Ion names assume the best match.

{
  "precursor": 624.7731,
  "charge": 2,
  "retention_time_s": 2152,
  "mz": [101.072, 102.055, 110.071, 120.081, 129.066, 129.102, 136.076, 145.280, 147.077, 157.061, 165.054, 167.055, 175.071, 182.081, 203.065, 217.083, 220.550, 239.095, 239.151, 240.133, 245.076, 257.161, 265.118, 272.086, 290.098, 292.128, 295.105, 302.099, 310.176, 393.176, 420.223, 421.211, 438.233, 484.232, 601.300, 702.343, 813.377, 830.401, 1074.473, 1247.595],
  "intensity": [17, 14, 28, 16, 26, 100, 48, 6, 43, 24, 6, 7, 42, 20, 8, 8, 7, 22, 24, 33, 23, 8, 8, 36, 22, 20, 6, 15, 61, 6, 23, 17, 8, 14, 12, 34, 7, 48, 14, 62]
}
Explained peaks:
* 182.081 = y1 +Y
* 310.176 = y2 +K
* 438.233 = y3 +Q
* 601.300 = y4 +Y
* 702.343 = y5 +T
* 830.401 = y7 +GA
* 1074.473 = y9 +DE
* 175.071 = b2 +SS
* 290.098 = b3 +D
* 420.223 = y3-18
* 421.211 = y3-17
* 813.377 = y7-17
* 157.061 = b2-18
* 272.086 = b3-18
* 147.077 = a2
* 129.066 = internal GA
* 203.065 = internal SD
* 217.083 = internal DE-28
* 245.076 = internal DE
* 257.161 = internal QK
* 265.118 = internal TY
* 292.128 = internal YQ
* 302.099 = internal DEG
* 393.176 = internal TYQ
* 101.072 = imm(Q)
* 102.055 = imm(E)
* 136.076 = imm(Y)
Best candidate: SSDEGATYQKY - 99%
PTMs: none
Elemental formula: C53H77N13O22
Monoisotopic mass: 1247.5306 Da
Precursor error: +0.8 ppm
Bond coverage: 8 of 10
Order not fixed by the main ion series: G5-A6

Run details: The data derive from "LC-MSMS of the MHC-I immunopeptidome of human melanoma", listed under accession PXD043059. The sample under study is from Homo sapiens. Recorded for this sample: extract: MHC class I immunoprecipitated peptides. Sample preparation did not include digestion with a protease. Instrument for these spectra: orbitrap.